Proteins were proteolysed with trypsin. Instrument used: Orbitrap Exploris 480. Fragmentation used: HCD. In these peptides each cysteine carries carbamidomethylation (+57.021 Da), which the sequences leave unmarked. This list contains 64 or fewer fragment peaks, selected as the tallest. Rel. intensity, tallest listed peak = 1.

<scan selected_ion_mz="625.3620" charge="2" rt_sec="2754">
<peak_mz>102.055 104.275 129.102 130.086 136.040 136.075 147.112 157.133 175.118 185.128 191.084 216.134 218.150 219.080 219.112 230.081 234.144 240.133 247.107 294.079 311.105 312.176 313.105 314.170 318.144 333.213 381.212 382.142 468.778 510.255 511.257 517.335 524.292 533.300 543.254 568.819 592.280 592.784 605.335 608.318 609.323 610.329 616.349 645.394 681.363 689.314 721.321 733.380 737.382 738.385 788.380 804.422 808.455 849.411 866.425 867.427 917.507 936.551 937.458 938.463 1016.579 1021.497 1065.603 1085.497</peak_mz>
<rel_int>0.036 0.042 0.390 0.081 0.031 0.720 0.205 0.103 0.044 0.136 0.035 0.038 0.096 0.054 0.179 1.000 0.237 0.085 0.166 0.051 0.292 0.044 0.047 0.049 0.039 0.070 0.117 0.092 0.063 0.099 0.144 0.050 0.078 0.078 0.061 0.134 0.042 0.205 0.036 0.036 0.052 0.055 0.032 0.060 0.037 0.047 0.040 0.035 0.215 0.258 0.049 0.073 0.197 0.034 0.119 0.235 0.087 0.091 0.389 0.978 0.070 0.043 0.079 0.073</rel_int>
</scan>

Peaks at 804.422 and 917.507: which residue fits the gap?
Spacing 113.085 -> leucine or isoleucine (L/I), residue mass 113.084.

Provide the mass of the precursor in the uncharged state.
It is 1248.709 Da, since (m/z − 1.00728) × 2 gives that value.

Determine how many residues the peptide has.
11 residues.

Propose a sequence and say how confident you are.
LAEKYQALVSK 0.99

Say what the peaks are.
102.055 imm. E
129.102 y1-H2O
130.086 y1-NH3
136.075 imm. Y
147.112 y1
157.133 a2
185.128 b2
216.134 y2-H2O
234.144 y2
314.170 b3
333.213 y3
468.778 y8 2+
517.335 y5
524.292 y9-H2O 2+
533.300 y9 2+
568.819 y10 2+
616.349 precursor-H2O 2+
645.394 y6
733.380 b6
804.422 b7
808.455 y7
917.507 b8
936.551 y8
1016.579 b9
Further peaks fit a co-eluting peptide: YM(ox)AEGAVEYAK, charge 2, m/z 624.28; its peaks: y2 218.150, b2 311.105, y3 381.212, b3 382.142, y4 510.255, y5 609.323, y7 737.382, y8 866.425, y9 937.458